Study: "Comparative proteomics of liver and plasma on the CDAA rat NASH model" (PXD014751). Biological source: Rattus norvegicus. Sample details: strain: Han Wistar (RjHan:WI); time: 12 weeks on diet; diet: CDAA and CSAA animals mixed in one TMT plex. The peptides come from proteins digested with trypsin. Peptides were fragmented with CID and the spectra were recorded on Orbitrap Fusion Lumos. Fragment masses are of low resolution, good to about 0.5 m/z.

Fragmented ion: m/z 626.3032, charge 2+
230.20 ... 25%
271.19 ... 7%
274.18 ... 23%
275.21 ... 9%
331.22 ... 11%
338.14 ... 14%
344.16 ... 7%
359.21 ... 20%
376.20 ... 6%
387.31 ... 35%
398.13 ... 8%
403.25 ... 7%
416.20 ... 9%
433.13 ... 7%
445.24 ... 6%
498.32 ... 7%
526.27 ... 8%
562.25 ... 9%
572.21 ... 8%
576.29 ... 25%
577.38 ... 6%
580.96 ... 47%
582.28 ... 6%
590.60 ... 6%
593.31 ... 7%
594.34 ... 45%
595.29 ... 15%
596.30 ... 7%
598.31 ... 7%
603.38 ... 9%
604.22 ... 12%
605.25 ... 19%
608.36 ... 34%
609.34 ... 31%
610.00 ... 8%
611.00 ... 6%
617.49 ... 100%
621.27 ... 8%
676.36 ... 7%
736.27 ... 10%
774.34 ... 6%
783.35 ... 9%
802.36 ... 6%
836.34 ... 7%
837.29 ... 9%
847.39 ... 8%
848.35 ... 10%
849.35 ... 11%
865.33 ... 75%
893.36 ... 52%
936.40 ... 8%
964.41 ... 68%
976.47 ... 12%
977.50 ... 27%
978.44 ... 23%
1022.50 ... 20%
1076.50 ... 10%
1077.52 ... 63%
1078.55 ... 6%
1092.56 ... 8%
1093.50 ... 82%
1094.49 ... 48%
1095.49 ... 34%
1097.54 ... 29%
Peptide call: (+229.16)-EGC(+57.02)C(+57.02)EVLR
Estimated confidence: 99%
Molecular formula: C47[13C]4H87N14[15N]O17S2; Precursor mass error: -2.5 ppm; Cleavages seen: 7 of 7; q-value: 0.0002; Protein: Engulfment and cell motility protein 3 (Elmo3, Q499U2); Measured neutral mass: 1250.592 Da; Stretches of unproven order: none
Fragment annotation: y2-NH3 (271.19), a1 (331.22), b1 (359.21), y3 (387.31), b2-H2O (398.13), b2 (416.20), y4-H2O (498.32), b3 (576.29), b3 iso1 (577.38), precursor-H2O++ (617.49), y5 (676.36), b4 (736.27), y6 (836.34), b5-H2O (847.39), b5 (865.33), y7 (893.36), a6 (936.40), b6 (964.41), b7 (1077.52), b7 iso1 (1078.55)